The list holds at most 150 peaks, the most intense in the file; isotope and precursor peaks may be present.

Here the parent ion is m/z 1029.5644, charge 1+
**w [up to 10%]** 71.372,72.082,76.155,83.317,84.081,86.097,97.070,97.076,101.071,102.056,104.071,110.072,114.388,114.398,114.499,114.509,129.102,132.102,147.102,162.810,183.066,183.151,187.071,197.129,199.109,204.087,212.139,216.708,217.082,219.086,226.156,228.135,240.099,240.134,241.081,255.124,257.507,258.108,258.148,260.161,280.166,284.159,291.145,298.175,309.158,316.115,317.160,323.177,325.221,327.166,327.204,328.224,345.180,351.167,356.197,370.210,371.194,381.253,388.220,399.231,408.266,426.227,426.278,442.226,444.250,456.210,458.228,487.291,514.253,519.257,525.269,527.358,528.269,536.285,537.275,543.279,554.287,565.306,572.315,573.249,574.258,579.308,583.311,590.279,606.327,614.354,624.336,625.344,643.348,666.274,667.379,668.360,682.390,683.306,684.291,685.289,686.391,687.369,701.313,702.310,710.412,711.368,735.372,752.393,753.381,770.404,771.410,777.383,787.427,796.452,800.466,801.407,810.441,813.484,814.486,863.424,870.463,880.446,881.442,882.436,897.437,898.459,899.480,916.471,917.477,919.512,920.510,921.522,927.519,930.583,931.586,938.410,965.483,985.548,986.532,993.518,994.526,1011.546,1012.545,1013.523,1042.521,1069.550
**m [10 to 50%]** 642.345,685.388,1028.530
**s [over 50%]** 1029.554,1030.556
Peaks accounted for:
  132.102 y1
  260.161 y2
  388.220 y3
  487.291 y4
  685.388 y6
  813.484 y7
  217.082 b2
  345.180 b3
  442.226 b4
  543.279 b5
  642.345 b6
  770.404 b7
  898.459 b8
  370.210 y3-H2O
  667.379 y6-H2O
  668.360 y6-NH3
  796.452 y7-NH3
  525.269 b5-H2O
  624.336 b6-H2O
  752.393 b7-H2O
  753.381 b7-NH3
  880.446 b8-H2O
  881.442 b8-NH3
  614.354 a6
  870.463 a8
  1011.546 precursor-H2O
  1029.554 precursor
  199.109 internal PT
  226.156 internal KP
  228.135 internal VQ
  280.166 internal PTV-H2O
  298.175 internal PTV
  327.204 internal KPT
  72.082 imm. V
  84.081 imm. K-NH3
  86.097 imm. L/I
  101.071 imm. Q
  102.056 imm. E
  625.344 b6-H2O 13C
  643.348 b6 13C
  686.391 y6 13C
  771.410 b7 13C
  814.486 y7 13C
  1030.556 precursor 13C
Ranking:
#1 SEKPTVQQL, 90%
Monoisotopic mass: 1028.5502 Da
Mass error: +6.7 ppm
Matched intensity: 74%
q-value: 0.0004
Taxon: Homo sapiens
Order taken from the database: S1-E2
Probable second peptide in the scan: KEGEEQPVL, charge 1, m/z 1028.53; its peaks: y3 328.224, b5 573.249, b6 701.313, b8 897.437

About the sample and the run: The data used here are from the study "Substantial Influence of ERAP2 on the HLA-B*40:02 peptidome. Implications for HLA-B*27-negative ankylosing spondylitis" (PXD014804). Source organism: Homo sapiens. Sample conditions: strain: HMy2.C1R transfected with HLA-B*40:02; material: B lymphoblastoid cells; extract: HLA class I-bound peptides (W6/32 immunoaffinity, acid elution). The experiment did not involve protease digestion of the sample. For these measurements the instrument was Q Exactive and fragmentation was done by HCD.